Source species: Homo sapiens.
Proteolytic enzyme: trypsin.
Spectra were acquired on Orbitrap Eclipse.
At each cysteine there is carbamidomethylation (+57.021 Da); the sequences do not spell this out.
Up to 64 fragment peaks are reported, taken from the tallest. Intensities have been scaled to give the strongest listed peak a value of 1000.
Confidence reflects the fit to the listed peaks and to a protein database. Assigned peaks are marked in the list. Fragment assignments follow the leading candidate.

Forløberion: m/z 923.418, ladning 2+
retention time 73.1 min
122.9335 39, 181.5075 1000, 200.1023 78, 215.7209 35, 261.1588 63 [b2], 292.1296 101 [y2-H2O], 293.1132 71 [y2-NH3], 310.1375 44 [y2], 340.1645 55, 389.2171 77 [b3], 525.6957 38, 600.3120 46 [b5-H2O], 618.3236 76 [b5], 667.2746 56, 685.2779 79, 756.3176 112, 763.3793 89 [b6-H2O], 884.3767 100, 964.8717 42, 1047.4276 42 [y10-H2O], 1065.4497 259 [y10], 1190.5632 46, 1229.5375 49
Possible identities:
- FIQQTYPSGGEEQAQY [90%]
Monoisotopic mass: 1844.8217 Da | Share of listed intensity explained: 33% | Backbone bonds with an ion: 5 of 15 | Source protein: Programmed cell death 6-interacting protein (PDCD6IP, Q8WUM4) | Specificity: one end was not made by the enzyme